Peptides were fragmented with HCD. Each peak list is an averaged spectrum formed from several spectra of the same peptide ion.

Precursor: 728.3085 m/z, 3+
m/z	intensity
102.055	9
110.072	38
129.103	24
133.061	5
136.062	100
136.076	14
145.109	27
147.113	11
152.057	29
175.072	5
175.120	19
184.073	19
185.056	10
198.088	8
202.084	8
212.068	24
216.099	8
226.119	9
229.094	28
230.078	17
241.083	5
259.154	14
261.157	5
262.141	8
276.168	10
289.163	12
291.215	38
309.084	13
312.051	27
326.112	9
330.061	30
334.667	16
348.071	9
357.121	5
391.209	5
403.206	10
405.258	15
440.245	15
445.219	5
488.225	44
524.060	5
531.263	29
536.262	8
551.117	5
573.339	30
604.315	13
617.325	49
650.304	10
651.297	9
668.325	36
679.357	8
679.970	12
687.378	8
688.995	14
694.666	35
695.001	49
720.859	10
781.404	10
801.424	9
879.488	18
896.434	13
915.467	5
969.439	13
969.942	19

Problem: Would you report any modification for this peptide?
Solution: Yes. Modification entry: an iTRAQ 4-plex tag on the N-terminus, oxidation on M5 and oxidation on M9.

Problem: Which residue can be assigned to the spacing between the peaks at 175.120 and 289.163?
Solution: The two peaks differ by 114.043; this matches asparagine (N), residue mass 114.043.

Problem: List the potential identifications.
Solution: (itraq4)-YNNNM(ox)DNNM(ox)DIHQNNR (prob. 99%)

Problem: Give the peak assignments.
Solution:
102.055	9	unknown
110.072	38	immonium H
129.103	24	unknown
133.061	5	unknown
136.062	100	unknown
136.076	14	immonium Y
145.109	27	cleaved tag
147.113	11	unknown
152.057	29	unknown
175.072	5	unknown
175.120	19	y1+
184.073	19	unknown
185.056	10	unknown
198.088	8	unknown
202.084	8	unknown
212.068	24	unknown
216.099	8	unknown
226.119	9	unknown
229.094	28	unknown
230.078	17	unknown
241.083	5	unknown
259.154	14	unknown
261.157	5	unknown
262.141	8	unknown
276.168	10	unknown
289.163	12	y2+
291.215	38	unknown
309.084	13	unknown
312.051	27	unknown
326.112	9	unknown
330.061	30	unknown
334.667	16	y5++
348.071	9	unknown
357.121	5	unknown
391.209	5	y6++
403.206	10	y3+
405.258	15	unknown
440.245	15	unknown
445.219	5	unknown
488.225	44	unknown
524.060	5	unknown
531.263	29	y4+
536.262	8	b3+
551.117	5	unknown
573.339	30	unknown
604.315	13	unknown
617.325	49	unknown
650.304	10	b4+
651.297	9	y5-NH3+
668.325	36	y5+
679.357	8	unknown
679.970	12	unknown
687.378	8	unknown
688.995	14	unknown
694.666	35	unknown
695.001	49	unknown
720.859	10	unknown
781.404	10	y6+
801.424	9	unknown
879.488	18	unknown
896.434	13	y7+
915.467	5	unknown
969.439	13	unknown
969.942	19	unknown

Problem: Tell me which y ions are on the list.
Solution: y1, y2, y3, y4, y5, y6 and y7.